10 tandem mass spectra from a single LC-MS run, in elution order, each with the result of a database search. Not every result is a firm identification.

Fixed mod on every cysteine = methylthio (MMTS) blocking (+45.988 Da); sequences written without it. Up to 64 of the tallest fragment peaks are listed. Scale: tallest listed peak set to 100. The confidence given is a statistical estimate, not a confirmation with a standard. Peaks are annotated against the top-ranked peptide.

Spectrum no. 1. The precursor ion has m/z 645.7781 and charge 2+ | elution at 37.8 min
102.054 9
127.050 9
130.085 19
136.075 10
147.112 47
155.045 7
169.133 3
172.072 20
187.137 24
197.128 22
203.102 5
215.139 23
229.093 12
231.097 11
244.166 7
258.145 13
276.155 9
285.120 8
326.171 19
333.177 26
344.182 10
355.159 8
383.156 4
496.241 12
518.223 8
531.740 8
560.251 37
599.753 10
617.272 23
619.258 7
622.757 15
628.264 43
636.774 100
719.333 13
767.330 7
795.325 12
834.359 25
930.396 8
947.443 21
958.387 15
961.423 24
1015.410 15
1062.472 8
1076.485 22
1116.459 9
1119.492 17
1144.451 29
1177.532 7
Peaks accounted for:
147.112 → y1 +K
276.155 → y2 +E
333.177 → y3 +G
496.241 → y4 +Y
961.423 → y9
1062.472 → y10 +T
531.740 → y10++
1119.492 → y11 +G
560.251 → y11++
617.272 → y12++ +N
172.072 → b2 +GN
229.093 → b3 +G
795.325 → b9
958.387 → b10 +Y
1015.410 → b11 +G
1144.451 → b12 +E
130.085 → y1-NH3
258.145 → y2-H2O
155.045 → b2-NH3
767.330 → a9
930.396 → a10
1116.459 → a12
636.774 → prec-H2O++
102.054 → immonium E
136.075 → immonium Y
Peptide matches:
#1 GNGTGGESIYGEK + a sodium ion in place of a proton (+21.982 Da) (site open) - 0.90
Neutral mass: 1289.542 Da

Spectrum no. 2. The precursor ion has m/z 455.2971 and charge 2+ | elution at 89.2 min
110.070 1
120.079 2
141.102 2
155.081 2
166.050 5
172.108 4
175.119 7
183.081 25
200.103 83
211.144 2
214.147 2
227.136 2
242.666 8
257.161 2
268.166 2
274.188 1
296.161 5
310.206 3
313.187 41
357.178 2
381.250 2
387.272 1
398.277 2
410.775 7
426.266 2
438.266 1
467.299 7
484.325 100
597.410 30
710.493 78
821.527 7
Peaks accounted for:
175.119 → y1 +R
274.188 → y2 +V
387.272 → y3 +I
484.325 → y4 +P
242.666 → y4++
597.410 → y5 +I
710.493 → y6 +L
200.103 → b2 +AQ
313.187 → b3 +L
257.161 → y2-NH3
467.299 → y4-NH3
821.527 → y7-NH3
296.161 → b3-NH3
172.108 → a2
211.144 → int(IP)
Peptide matches:
#1 AQLIPIVR - 0.99
Precursor mass error: -1.2 ppm; Bonds covered: 6 of 7; Species: Heligmosomoides polygyrus; Neutral mass: 908.580 Da

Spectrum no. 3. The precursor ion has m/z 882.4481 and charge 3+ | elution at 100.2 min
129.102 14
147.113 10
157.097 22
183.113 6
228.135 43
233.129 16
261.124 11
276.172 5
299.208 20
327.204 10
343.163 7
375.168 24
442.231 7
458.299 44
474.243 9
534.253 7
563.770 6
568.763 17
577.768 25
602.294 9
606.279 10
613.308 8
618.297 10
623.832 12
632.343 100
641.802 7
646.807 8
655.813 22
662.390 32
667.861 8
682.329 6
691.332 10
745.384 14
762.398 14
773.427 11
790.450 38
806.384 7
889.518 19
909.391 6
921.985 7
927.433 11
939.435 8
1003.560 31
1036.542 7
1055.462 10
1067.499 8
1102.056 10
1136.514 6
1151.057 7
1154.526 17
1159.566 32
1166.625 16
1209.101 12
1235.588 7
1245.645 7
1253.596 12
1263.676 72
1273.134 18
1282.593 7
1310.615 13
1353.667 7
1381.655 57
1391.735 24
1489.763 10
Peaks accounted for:
147.113 → y1 +K
458.299 → y4 +PTI
662.390 → y6 +GF
790.450 → y7 +Q
889.518 → y8 +V
1003.560 → y9 +N
1166.625 → y10 +Y
1263.676 → y11 +P
632.343 → y11++
667.861 → y12++ +A
1391.735 → y13 +G
921.985 → y17++
1036.542 → y19++ +TQ
1102.056 → y20++ +M
1159.566 → y21++ +D
1209.101 → y22++ +V
1273.134 → y24++ +GA
157.097 → b2 +VG
228.135 → b3 +A
327.204 → b4 +V
442.231 → b5 +D
939.435 → b9
1067.499 → b10 +Q
534.253 → b10++
1154.526 → b11 +S
577.768 → b11++
1253.596 → b12 +V
1310.615 → b13 +G
655.813 → b13++
1381.655 → b14 +A
691.332 → b14++
773.427 → y7-NH3
623.832 → y11-NH3++
1151.057 → y21-NH3++
1136.514 → b11-H2O
568.763 → b11-H2O++
1235.588 → b12-H2O
618.297 → b12-H2O++
646.807 → b13-H2O++
682.329 → b14-H2O++
129.102 → a2
299.208 → a4
1353.667 → a14
233.129 → int(PY-CO)
261.124 → int(PY)
343.163 → int(GAVD)
375.168 → int(PYN)
602.294 → int(PYNVQ)
Peptide matches:
#1 VGAVDMTQHQSVGAPYNVQGFPTIK isolated at M+1 - 0.99
Bonds covered: 20 of 24; Species: Heligmosomoides polygyrus; Neutral mass: 2644.322 Da (M+1 peak)

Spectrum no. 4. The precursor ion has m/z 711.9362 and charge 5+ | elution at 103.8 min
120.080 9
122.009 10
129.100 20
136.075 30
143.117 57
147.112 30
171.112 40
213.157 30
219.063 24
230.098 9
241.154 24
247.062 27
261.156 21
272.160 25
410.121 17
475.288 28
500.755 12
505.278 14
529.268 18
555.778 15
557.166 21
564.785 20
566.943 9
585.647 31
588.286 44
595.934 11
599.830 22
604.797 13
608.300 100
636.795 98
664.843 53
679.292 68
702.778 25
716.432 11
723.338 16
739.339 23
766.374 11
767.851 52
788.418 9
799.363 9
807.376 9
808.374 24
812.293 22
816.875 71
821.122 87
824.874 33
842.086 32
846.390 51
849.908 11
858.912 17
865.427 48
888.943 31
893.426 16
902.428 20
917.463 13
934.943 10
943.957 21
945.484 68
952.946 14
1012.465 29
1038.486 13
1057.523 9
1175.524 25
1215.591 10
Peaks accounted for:
147.112 → y1 +K
261.156 → y2 +N
505.278 → y4 +PF
500.755 → y8++
1057.523 → y9 +G
529.268 → y9++
564.785 → y10++ +A
1215.591 → y11 +S
608.300 → y11++
664.843 → y12++ +I
739.339 → y13++ +C
767.851 → y14++ +G
824.874 → y15++ +N
171.112 → b2 +GL
272.160 → b3 +T
858.912 → b16++
902.428 → b17++ +S
952.946 → b18++ +T
1038.486 → b20++ +NG
849.908 → b16-H2O++
893.426 → b17-H2O++
943.957 → b18-H2O++
143.117 → a2
120.080 → immonium F
136.075 → immonium Y
Peptide matches:
#1 GLTPGLHGFHVHQYGDSTNGCISAGPHFNPFNK isolated at M+3 - 0.98
Bonds covered: 15 of 32; Species: Heligmosomoides polygyrus; Neutral mass: 3554.645 Da (M+3 peak)

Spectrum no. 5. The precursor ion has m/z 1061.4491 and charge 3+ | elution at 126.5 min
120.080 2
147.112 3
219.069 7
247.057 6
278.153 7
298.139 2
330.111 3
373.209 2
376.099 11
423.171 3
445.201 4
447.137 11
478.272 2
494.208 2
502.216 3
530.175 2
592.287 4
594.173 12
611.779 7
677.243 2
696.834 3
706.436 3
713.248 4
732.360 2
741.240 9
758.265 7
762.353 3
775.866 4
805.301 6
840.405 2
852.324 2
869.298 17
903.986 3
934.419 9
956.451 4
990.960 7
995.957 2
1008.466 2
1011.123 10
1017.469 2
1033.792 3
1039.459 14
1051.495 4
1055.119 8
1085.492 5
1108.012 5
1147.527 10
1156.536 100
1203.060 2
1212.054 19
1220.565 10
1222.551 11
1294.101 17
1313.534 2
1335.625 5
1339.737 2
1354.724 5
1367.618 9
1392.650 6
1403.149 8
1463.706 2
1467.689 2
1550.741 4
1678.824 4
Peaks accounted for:
147.112 → y1 +K
278.153 → y2 +M
478.272 → y4 +SI
956.451 → y8
1085.492 → y9 +E
1222.551 → y10 +H
611.779 → y10++
1335.625 → y11 +I
1392.650 → y12 +G
696.834 → y12++
1463.706 → y13 +A
775.866 → y14++ +S
934.419 → y17++ +GME
990.960 → y18++ +L
1108.012 → y20++ +SF
1156.536 → y21++ +P
1220.565 → y22++ +Q
1294.101 → y23++ +F
1367.618 → y24++ +M(+15.99)
1403.149 → y25++ +A
1011.123 → y27+++ +PE
247.057 → b2 +CP
376.099 → b3 +E
447.137 → b4 +A
594.173 → b5 +M(+15.99)
741.240 → b6 +F
869.298 → b7 +Q
1313.534 → b11
1147.527 → y21-H2O++
1212.054 → y22-NH3++
530.175 → b5-CH4SO
677.243 → b6-CH4SO
805.301 → b7-CH4SO
713.248 → a6
1039.459 → prec-CH4SO+++
1055.119 → prec-NH3+++
298.139 → int(PEA)
423.171 → int(M(+15.99)FQ)
494.208 → int(AM(+15.99)FQ)
120.080 → immonium F
Peptide matches:
#1 CPEAM(+15.99)FQPSFLGMESAGIHENSYNSIMK isolated at M+2 - 0.90
Bonds covered: 20 of 27; Neutral mass: 3181.325 Da (M+2 peak)

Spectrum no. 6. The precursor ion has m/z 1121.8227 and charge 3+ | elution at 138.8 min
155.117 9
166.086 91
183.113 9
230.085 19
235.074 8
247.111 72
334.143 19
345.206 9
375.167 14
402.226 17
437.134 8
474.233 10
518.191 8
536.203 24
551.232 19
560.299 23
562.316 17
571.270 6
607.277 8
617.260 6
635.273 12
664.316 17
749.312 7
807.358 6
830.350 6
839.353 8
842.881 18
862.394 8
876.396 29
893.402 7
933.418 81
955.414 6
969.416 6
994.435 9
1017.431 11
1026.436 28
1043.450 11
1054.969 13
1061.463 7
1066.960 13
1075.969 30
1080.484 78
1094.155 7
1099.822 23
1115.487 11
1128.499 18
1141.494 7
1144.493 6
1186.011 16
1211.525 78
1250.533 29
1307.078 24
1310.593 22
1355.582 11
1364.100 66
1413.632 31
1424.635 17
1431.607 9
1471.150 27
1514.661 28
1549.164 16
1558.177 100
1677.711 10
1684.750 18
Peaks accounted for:
551.232 → y5
664.316 → y6 +I
876.396 → y8 +PD
933.418 → y9 +G
1080.484 → y10 +F
1211.525 → y11 +M
1310.593 → y12 +V
1424.635 → y13 +N
1684.750 → y15 +PY
842.881 → y15++
893.402 → y16++ +T
1054.969 → y19++ +HGE
1128.499 → y20++ +F
1186.011 → y21++ +D
1250.533 → y22++ +E
1307.078 → y23++ +L
1364.100 → y24++ +N
1413.632 → y25++ +V
1471.150 → y26++ +D
1514.661 → y27++ +S
1558.177 → y28++ +S
247.111 → b2 +VM(+15.99)
334.143 → b3 +S
536.203 → b5 +SD
635.273 → b6 +V
749.312 → b7 +N
862.394 → b8 +L
1677.711 → b15
839.353 → b15++
969.416 → b17++ +PY
1026.436 → b18++ +N
1075.969 → b19++ +V
1141.494 → b20++ +M
1355.582 → y24-NH3++
183.113 → b2-CH4SO
518.191 → b5-H2O
571.270 → b6-CH4SO
617.260 → b6-H2O
830.350 → b15-H2O++
1017.431 → b18-H2O++
1066.960 → b19-H2O++
607.277 → a6
1099.822 → prec-CH4SO+++
1115.487 → prec-NH3+++
235.074 → int(M(+15.99)S)
375.167 → int(PYN)
437.134 → int(M(+15.99)SSD)
474.233 → int(PYNV)
Peptide matches:
#1 VM(+15.99)SSDVNLEDFHGETPYNVMFGPDICGPTK isolated at M+2 - 0.99
Bonds covered: 20 of 29; Species: Heligmosomoides polygyrus; Neutral mass: 3362.446 Da (M+2 peak)

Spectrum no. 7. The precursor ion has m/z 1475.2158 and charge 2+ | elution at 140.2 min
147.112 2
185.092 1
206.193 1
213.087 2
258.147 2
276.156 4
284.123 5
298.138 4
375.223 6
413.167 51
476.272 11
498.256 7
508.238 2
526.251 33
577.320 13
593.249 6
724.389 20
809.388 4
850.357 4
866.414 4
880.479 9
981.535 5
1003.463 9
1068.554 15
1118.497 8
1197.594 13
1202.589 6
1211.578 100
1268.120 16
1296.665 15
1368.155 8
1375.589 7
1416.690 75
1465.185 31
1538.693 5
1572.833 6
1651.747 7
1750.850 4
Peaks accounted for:
147.112 → y1 +K
276.156 → y2 +E
375.223 → y3 +V
476.272 → y4 +T
577.320 → y5 +T
724.389 → y6 +F
880.479 → y8 +GV
981.535 → y9 +T
1068.554 → y10 +S
1197.594 → y11 +E
1296.665 → y12 +V
1572.833 → y14 +YI
1211.578 → y22++
1268.120 → y23++ +I
1368.155 → y25++ +AE
1416.690 → y26++ +P
213.087 → b2 +DP
284.123 → b3 +A
413.167 → b4 +E
526.251 → b5 +I
809.388 → b7 +PW
866.414 → b8 +G
1003.463 → b9 +H
1118.497 → b10 +D
1375.589 → b13 +GAE
1651.747 → b15 +YI
258.147 → y2-H2O
1202.589 → y22-H2O++
508.238 → b5-H2O
185.092 → a2
498.256 → a5
1465.185 → prec-H2O++
298.138 → int(PAE)
593.249 → int(PWGHD)
Peptide matches:
#1 DPAEIPWGHDGAEYIVESTGVFTTVEK isolated at M+2 - 0.90
Bonds covered: 21 of 26; Species: Heligmosomoides polygyrus; Neutral mass: 2948.417 Da (M+2 peak)

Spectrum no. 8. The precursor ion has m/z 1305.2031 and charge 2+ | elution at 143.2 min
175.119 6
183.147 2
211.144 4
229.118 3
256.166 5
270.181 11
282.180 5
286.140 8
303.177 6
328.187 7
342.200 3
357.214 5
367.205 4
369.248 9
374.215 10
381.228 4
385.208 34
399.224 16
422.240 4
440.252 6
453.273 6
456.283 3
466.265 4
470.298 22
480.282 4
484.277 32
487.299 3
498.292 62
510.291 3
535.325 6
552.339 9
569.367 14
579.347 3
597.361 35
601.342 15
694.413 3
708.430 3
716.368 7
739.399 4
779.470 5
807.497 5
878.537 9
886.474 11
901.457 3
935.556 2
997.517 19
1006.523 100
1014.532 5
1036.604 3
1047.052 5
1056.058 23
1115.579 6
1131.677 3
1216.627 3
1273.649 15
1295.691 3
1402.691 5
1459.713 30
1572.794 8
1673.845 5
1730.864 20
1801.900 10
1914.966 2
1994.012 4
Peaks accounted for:
175.119 → y1 +R
303.177 → y2 +Q
374.215 → y3 +A
487.299 → y4 +L
601.342 → y5 +N
716.368 → y6 +D
886.474 → y8 +GL
1014.532 → y9 +Q
1115.579 → y10 +T
1216.627 → y11 +T
1273.649 → y12 +G
1402.691 → y13 +E
1459.713 → y14 +G
1572.794 → y15 +I
1673.845 → y16 +T
1730.864 → y17 +G
1801.900 → y18 +A
901.457 → y18++
1006.523 → y20++ +PL
1056.058 → y21++ +V
229.118 → b2 +LD
342.200 → b3 +L
399.224 → b4 +G
498.292 → b5 +V
597.361 → b6 +V
694.413 → b7 +P
807.497 → b8 +L
878.537 → b9 +A
935.556 → b10 +G
1036.604 → b11 +T
1994.012 → y20-H2O
1047.052 → y21-H2O++
480.282 → b5-H2O
579.347 → b6-H2O
1131.677 → b12-H2O
470.298 → a5
569.367 → a6
1295.691 → prec-H2O++
183.147 → int(PL-CO)
211.144 → int(PL)
256.166 → int(GVV)
270.181 → int(LGV)
282.180 → int(PLA)
286.140 → int(DLG)
369.248 → int(LGVV)
385.208 → int(DLGV)
440.252 → int(PLAGT)
Peptide matches:
#1 LDLGVVPLAGTIGEGTTQGLDNLAQR isolated at M+1 - 0.99
Bonds covered: 23 of 25; Species: Heligmosomoides polygyrus; Neutral mass: 2608.392 Da (M+1 peak)

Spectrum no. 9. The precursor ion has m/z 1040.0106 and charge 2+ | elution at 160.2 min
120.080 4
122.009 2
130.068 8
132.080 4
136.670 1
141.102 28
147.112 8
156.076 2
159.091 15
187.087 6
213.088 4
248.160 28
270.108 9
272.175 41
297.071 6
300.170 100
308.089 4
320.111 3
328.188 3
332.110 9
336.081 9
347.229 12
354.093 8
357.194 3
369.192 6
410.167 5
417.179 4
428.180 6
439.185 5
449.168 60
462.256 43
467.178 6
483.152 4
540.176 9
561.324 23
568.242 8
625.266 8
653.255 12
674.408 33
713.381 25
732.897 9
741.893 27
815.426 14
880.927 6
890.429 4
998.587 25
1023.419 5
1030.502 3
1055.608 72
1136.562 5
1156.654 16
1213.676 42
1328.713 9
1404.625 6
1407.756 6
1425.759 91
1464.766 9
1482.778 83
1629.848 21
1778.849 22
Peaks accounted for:
147.112 → y1 +K
248.160 → y2 +T
347.229 → y3 +V
462.256 → y4 +D
561.324 → y5 +V
674.408 → y6 +L
998.587 → y9 +PNI
1055.608 → y10 +G
1156.654 → y11 +T
1213.676 → y12 +G
1328.713 → y13 +D
1425.759 → y14 +P
713.381 → y14++
1482.778 → y15 +G
741.893 → y15++
1629.848 → y16 +F
815.426 → y16++
1778.849 → y17 +C
300.170 → b2 +IW
449.168 → b3 +C
653.255 → b5 +FG
1407.756 → y14-H2O
1464.766 → y15-H2O
880.927 → y17-H2O++
272.175 → a2
625.266 → a5
1030.502 → prec-H2O++
213.088 → int(PD)
270.108 → int(GPD)
297.071 → int(CF)
308.089 → int(WC-CO)
328.188 → int(LVD)
336.081 → int(WC)
354.093 → int(CFG)
417.179 → int(FGPD)
428.180 → int(PDGTG)
483.152 → int(WCF)
540.176 → int(WCFG)
120.080 → immonium F
159.091 → immonium W
Peptide matches:
#1 IWCFGPDGTGPNILVDVTK isolated at M+1 - 0.99
Bonds covered: 15 of 18; Species: Heligmosomoides polygyrus; Neutral mass: 2078.007 Da (M+1 peak)

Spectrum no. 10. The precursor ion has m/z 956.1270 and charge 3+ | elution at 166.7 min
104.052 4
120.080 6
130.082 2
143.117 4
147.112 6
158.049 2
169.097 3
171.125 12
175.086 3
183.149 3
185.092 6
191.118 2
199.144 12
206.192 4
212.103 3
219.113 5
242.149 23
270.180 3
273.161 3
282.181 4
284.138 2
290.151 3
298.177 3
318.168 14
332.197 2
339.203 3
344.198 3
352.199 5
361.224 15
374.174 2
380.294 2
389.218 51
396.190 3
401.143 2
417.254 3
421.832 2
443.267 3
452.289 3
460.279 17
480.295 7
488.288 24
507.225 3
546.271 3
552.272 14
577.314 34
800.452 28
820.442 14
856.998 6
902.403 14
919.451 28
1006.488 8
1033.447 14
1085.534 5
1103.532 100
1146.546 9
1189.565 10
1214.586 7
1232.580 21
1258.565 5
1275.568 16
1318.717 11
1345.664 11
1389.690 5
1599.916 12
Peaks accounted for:
147.112 → y1 +K
577.314 → y4 +PWF
919.451 → y7 +PNM
1006.488 → y8 +S
1103.532 → y9 +P
552.272 → y9++
1232.580 → y10 +E
1345.664 → y11 +L
1189.565 → y21++
242.149 → b3 +AVA
389.218 → b4 +F
488.288 → b5 +V
1389.690 → b14
1085.534 → y9-H2O
1214.586 → y10-H2O
143.117 → a2
361.224 → a4
185.092 → int(PS)
191.118 → int(AF-CO)
212.103 → int(PN)
219.113 → int(AF)
284.138 → int(PW)
298.177 → int(PIS)
344.198 → int(FVP)
374.174 → int(MLE)
396.190 → int(PSPN)
401.143 → int(NGDN)
417.254 → int(VAFV)
104.052 → immonium M
120.080 → immonium F
Peptide matches:
#1 AVAFVPISGFNGDNMLEPSPNMPWFK isolated at M+1 - 0.75
#2 AVAFVPISGFN(+0.98)GDNMLEPSPNMPWFK - 0.10
Species: Heligmosomoides polygyrus; Neutral mass: 2865.359 Da (M+1 peak)

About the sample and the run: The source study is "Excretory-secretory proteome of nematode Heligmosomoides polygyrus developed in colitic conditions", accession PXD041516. Material from Heligmosomoides polygyrus bakeri was analysed. The study compares the excretory-secretory proteins of Heligmosomoides polygyrus bakeri fourth-stage larvae, males and females, that developed in mice with dextran sulphate sodium-induced colitis or in untreated control mice. Larvae were collected six days after infection, cultured by sex, and their secreted proteins identified by LC-MS/MS. Recorded for this sample: material: excretory-secretory products; time: L4 stage (6 days post infection). The protein sample was treated with trypsin for digestion. Measurements were performed with LTQ Orbitrap Elite as the instrument.